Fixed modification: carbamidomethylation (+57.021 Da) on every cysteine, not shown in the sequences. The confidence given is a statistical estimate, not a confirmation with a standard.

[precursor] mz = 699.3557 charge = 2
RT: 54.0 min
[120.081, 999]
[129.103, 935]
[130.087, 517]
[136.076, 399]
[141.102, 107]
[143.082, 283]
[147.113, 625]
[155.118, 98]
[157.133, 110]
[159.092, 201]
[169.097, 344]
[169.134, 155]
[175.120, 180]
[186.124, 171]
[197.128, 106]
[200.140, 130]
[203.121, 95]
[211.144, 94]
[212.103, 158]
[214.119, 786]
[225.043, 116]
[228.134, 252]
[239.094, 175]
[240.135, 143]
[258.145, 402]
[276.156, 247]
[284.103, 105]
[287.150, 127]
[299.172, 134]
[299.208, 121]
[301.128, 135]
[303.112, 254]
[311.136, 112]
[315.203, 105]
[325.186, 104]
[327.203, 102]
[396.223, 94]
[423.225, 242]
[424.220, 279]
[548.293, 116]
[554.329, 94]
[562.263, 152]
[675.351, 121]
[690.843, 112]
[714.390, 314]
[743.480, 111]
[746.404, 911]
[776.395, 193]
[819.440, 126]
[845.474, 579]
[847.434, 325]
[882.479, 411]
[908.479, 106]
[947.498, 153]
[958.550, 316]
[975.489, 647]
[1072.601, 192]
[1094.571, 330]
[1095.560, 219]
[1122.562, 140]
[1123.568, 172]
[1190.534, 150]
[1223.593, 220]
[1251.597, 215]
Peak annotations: 120.081 = imm(F), 129.103 = y1-H2O, 130.087 = y1-NH3, 147.113 = y1, 258.145 = y2-H2O, 276.156 = y2, 287.150 = b2-NH3, 423.225 = y3, 424.220 = b7++, 562.263 = b4, 675.351 = b5, 690.843 = precursor-NH3++, 776.395 = b6, 819.440 = a7, 847.434 = b7, 947.498 = a8, 975.489 = b8, 1094.571 = a9, 1122.562 = b9, 1123.568 = b9 13C, 1251.597 = b10
Proposed peptide: FREELTAQFEK
Confidence: confident, 99%
Also possible: none
PTMs: none
Elemental formula: C63H96N16O20
Mass error: -1.3 ppm
Backbone bonds with an ion: 7 of 10
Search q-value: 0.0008
Residues whose order the peaks leave open: F1-E4

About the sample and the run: Sample details: organism: Clostridium kluyveri-dominated enrichment culture; material: cell pellet; medium: mineral medium. Proteolysis was carried out with trypsin. Instrument = Q Exactive; fragmentation = HCD.